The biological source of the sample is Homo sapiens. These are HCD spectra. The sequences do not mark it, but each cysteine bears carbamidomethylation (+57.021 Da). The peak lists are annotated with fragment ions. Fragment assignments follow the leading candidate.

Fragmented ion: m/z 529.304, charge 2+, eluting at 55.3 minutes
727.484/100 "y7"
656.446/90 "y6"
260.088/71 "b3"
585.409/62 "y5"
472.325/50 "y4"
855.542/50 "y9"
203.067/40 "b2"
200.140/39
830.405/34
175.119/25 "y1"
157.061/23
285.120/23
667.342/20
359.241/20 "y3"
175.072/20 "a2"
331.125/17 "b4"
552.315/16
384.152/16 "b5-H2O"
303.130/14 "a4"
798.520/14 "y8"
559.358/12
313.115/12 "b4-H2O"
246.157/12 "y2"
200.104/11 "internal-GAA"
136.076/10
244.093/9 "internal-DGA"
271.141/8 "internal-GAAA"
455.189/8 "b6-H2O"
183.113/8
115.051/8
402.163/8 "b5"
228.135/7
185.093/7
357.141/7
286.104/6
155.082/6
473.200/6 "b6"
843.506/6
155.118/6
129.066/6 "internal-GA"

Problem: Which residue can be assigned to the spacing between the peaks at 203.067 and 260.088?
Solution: The separation is 57.021, consistent with glycine (G) at residue mass 57.021.

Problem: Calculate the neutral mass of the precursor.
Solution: 1056.593 Da = 2 × (m/z − 1.00728).

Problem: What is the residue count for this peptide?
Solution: 11 residues.

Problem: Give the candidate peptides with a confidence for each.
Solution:
1) SDGAAAILLAR (prob. 0.99)

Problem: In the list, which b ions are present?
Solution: b2, b3, b4, b5 and b6.

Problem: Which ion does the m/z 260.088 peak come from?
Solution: m/z 260.088 is b3: the first 3 residues (SDG), charge 1+.